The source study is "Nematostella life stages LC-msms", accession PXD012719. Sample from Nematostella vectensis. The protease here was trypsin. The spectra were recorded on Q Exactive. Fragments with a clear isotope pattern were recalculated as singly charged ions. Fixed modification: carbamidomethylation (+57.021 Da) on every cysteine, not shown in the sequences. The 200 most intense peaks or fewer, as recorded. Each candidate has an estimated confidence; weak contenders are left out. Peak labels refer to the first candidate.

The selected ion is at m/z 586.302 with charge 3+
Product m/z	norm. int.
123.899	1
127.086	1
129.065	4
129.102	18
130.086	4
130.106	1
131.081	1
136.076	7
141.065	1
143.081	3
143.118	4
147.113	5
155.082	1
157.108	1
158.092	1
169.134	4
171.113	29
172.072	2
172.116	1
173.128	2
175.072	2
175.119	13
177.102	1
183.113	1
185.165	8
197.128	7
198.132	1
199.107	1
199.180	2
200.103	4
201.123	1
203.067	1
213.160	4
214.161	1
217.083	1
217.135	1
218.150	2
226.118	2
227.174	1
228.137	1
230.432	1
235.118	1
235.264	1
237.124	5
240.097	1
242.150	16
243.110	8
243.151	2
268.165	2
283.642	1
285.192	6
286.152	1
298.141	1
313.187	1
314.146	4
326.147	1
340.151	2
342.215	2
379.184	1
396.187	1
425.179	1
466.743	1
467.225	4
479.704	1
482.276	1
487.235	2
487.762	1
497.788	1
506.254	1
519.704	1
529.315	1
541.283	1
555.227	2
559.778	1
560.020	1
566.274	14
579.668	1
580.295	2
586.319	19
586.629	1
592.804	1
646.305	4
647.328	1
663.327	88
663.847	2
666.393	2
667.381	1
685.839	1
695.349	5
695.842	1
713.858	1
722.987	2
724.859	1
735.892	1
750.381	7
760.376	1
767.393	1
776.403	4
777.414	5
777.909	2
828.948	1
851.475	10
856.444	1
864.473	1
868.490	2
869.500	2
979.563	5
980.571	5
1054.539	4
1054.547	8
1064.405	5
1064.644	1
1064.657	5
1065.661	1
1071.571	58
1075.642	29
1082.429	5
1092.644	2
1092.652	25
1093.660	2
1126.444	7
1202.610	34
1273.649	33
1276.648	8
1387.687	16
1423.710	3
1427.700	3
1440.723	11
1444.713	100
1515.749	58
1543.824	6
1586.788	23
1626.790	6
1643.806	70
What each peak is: [(175.119, "y(1)"), (487.762, "y(8)^2"), (1071.571, "y(9)"), (1202.610, "y(10)"), (1273.649, "y(11)"), (1387.687, "y(12)"), (1444.713, "y(13)"), (1515.749, "y(14)"), (1586.788, "y(15)"), (1643.806, "y(16)"), (171.113, "b(2)"), (242.150, "b(3)"), (313.187, "b(4)"), (157.108, "y(1)-H2O"), (158.092, "y(1)-NH3"), (856.444, "y(7)-NH3"), (1054.547, "y(9)-NH3"), (592.804, "y(10)-H2O^2"), (685.839, "y(12)-NH3^2"), (713.858, "y(13)-H2O^2"), (1626.790, "y(16)-NH3"), (467.225, "b(6)-NH3"), (143.118, "a(2)"), (285.192, "a(4)"), (580.295, "prec-H2O^3"), (129.065, "internal GA"), (143.081, "internal AA"), (169.134, "internal VP-CO"), (172.072, "internal GN"), (197.128, "internal VP"), (199.107, "internal PT"), (200.103, "internal GAA"), (243.110, "internal AGN"), (314.146, "internal AAGN"), (172.116, "b(2) 13C"), (198.132, "internal VP 13C"), (243.151, "b(3) 13C")]
Possible peptides:
#1 LGAAGNAMPTSCVPVRR: very strong, 99%
Formula: C72H125N25O22S2
Calculated mass: 1755.8872 Da
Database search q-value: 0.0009
Measured neutral mass: 1755.884 Da
Peptide ends: one end was not made by the enzyme
Order taken from the database: T10-R16